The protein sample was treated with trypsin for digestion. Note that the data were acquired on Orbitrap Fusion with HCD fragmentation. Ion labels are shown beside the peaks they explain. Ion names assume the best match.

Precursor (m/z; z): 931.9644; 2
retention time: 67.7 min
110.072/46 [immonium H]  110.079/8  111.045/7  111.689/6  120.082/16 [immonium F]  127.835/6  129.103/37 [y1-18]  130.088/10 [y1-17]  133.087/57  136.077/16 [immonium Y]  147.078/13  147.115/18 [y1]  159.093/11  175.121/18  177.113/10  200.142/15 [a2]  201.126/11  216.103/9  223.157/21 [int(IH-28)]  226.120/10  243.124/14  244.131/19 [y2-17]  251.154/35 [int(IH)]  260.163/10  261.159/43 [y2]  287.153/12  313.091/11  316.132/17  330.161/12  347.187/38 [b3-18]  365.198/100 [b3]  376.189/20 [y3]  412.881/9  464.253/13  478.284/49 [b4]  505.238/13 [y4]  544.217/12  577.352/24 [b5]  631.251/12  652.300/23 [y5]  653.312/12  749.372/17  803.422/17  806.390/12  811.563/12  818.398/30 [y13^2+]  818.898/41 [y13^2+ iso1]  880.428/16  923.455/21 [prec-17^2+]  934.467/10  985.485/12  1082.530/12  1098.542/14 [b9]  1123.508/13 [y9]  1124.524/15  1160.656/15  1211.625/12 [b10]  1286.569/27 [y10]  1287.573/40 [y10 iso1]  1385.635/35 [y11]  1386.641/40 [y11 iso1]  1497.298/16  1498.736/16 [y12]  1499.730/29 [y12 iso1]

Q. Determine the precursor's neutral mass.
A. 1861.914 Da. Working: subtract the proton mass 1.00728 from the m/z, then multiply by 2.

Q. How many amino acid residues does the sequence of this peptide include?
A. 15 residues long.

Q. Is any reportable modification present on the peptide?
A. No, there is none to report.

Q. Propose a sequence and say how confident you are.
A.
1. NIHLVYDENIFEDNK [confident, 99%]

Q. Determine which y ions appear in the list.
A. y1, y2, y3, y4, y5, y9, y10, y11, y12 and y13.

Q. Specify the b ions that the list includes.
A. b3, b4, b5, b9 and b10.